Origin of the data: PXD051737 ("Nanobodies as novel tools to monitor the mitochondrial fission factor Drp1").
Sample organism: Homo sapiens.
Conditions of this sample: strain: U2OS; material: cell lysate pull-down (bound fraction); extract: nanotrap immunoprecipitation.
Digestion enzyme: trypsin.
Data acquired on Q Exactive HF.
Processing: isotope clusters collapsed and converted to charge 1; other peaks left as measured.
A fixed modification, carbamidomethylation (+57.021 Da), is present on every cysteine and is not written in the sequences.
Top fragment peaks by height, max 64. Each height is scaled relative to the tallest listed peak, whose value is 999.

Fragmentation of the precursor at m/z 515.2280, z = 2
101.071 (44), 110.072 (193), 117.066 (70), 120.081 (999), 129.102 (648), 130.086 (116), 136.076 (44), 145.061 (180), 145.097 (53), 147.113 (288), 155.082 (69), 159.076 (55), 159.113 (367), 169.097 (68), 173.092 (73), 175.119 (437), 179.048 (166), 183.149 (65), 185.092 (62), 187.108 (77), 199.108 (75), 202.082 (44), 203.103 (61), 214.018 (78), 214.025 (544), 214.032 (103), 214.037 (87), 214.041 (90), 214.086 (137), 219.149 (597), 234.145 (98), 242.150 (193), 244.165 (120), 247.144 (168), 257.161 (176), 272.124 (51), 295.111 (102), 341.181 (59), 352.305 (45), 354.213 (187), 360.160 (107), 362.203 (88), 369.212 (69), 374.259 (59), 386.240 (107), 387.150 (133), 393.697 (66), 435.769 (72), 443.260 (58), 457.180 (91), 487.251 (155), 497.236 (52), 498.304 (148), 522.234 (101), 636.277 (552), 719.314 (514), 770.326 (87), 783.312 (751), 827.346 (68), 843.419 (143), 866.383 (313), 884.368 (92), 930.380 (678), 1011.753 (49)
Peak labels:
mz,ion
147.113,y(1)+
234.145,y(2)+
362.203,y(3)+
522.234,y(4)+
636.277,y(5)+
783.312,y(6)+
930.380,y(7)+
247.144,b(2)+
129.102,y(1)-H2O+
130.086,y(1)-NH3+
719.314,y(6)-CH4SO+
866.383,y(7)-CH4SO+
457.180,y(7)-NH3++
219.149,a(2)+
101.071,immonium Q
120.081,immonium F
Interpretation: VFM[Oxidation]NCQSK [high]
Mass error: -0.5 ppm
Intensity explained: 52%
Bonds covered: 7 of 7
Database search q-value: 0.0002
Protein's organism: Homo sapiens
Neutral mass: 1028.441 Da